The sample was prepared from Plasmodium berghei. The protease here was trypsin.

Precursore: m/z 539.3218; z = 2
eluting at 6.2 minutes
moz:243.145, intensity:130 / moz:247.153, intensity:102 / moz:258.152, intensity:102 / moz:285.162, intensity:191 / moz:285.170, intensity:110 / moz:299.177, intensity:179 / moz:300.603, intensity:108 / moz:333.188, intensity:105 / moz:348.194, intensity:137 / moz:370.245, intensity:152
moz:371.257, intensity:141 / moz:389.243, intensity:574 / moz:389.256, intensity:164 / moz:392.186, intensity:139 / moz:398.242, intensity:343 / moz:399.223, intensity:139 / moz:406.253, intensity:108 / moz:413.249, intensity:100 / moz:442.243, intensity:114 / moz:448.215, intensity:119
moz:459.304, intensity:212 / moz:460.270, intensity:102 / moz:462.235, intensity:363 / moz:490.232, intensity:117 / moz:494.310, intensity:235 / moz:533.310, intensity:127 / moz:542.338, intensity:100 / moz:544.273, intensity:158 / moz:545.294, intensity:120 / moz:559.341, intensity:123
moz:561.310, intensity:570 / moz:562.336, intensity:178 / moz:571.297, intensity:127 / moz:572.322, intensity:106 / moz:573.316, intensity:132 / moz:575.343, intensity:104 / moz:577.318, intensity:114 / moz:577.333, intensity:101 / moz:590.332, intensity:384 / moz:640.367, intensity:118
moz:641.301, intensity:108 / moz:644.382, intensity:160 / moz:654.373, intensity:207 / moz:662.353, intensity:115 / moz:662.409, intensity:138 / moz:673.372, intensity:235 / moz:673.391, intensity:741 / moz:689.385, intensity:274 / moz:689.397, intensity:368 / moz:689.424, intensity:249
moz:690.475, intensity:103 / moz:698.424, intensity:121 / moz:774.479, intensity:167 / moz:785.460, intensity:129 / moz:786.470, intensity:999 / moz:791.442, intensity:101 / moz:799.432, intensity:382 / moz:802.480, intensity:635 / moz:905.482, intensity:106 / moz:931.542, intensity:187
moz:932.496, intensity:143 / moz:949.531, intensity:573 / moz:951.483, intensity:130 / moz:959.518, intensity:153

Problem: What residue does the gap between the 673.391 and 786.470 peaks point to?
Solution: Peak-to-peak difference 113.079; matches leucine or isoleucine (L/I), residue mass 113.084.

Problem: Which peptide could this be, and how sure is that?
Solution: KYLNAVIEK
Confidence: 0.99

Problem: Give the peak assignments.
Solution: y3 389.243, y5 559.341, y6 673.391, y7 786.470, y8 949.531, b5 590.332, b6 689.397, b7 802.480, b8 931.542, y8-NH3 932.496, b5-H2O 572.322, b7-NH3 785.460, a5 562.336, int(LNAV) 398.242, int(YLNA) 462.235

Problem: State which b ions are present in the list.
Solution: b5, b6, b7 and b8.

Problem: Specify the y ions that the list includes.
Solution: y3, y5, y6, y7 and y8.

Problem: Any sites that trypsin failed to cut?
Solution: No cut occurred after K1, so the count is 1.